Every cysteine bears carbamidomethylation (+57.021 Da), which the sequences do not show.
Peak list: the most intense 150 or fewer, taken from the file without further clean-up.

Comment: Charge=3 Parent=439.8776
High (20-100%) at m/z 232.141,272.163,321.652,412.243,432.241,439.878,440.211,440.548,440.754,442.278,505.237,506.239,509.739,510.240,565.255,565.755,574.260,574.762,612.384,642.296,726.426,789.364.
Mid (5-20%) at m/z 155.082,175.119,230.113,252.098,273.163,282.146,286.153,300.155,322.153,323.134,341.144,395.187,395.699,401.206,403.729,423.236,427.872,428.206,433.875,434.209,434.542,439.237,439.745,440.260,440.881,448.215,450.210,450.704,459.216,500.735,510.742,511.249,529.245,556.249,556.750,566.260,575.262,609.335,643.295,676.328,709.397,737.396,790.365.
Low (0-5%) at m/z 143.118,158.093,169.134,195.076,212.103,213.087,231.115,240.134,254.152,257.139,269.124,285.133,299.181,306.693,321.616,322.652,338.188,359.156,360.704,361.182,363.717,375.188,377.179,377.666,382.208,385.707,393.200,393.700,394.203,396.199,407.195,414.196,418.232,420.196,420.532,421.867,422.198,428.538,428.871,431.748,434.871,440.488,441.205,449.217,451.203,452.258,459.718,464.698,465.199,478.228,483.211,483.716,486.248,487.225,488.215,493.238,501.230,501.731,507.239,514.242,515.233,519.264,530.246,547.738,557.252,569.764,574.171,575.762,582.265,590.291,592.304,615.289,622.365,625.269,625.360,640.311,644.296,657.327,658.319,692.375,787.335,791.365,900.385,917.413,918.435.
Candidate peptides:
1. [+42.0106]-KETQFHGSEGR, 0.98
Mods: acetylation on the N-terminus; Intensity explained: 65%; Protein's organism: Homo sapiens; Measured neutral mass: 1316.611 Da; Order not shown by the fragments: none
Explained peaks:
mz,ion
175.119,y1
232.141,y2
361.182,y3
448.215,y4
505.237,y5
642.296,y6
321.652,y6^2
789.364,y7
395.187,y7^2
459.216,y8^2
509.739,y9^2
574.260,y10^2
300.155,b2
401.206,b3
676.328,b5
407.195,b6^2
158.093,y1-NH3
487.225,y5-H2O
488.215,y5-NH3
625.269,y6-NH3
450.210,y8-H2O^2
450.704,y8-NH3^2
500.735,y9-H2O^2
501.230,y9-NH3^2
565.255,y10-H2O^2
282.146,b2-H2O
658.319,b5-H2O
143.118,a1
272.163,a2
433.875,parent-H2O^3
439.878,parent^3
212.103,int TQ-H2O
230.113,int TQ
257.139,int FH-CO
285.133,int FH
341.144,int ETQ-H2O
359.156,int ETQ
514.242,int TQFH
231.115,int TQ 13C
322.153,y6^2 13C
322.652,y6^2 13C2
434.209,parent-H2O^3 13C
434.542,parent-H2O^3 13C2
440.211,parent^3 13C
440.548,parent^3 13C2
440.881,parent^3 13C3
449.217,y4 13C
451.203,y8-NH3^2 13C
459.718,y8^2 13C
501.731,y9-NH3^2 13C
506.239,y5 13C
507.239,y5 13C2
510.240,y9^2 13C
510.742,y9^2 13C2
565.755,y10-H2O^2 13C
566.260,y10-H2O^2 13C2
574.762,y10^2 13C
575.262,y10^2 13C2
575.762,y10^2 13C3
643.295,y6 13C
644.296,y6 13C2
790.365,y7 13C
791.365,y7 13C2

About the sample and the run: This sample is of Homo sapiens origin. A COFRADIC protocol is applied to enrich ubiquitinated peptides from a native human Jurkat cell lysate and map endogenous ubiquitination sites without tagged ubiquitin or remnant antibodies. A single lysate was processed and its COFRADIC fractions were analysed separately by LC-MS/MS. The sample: run type: fraction series; strain: Jurkat; material: cell lysate; extract: ubiquitinated peptides (COFRADIC enrichment); method: Q Exactive. The protease here was trypsin. Dissociation method: HCD.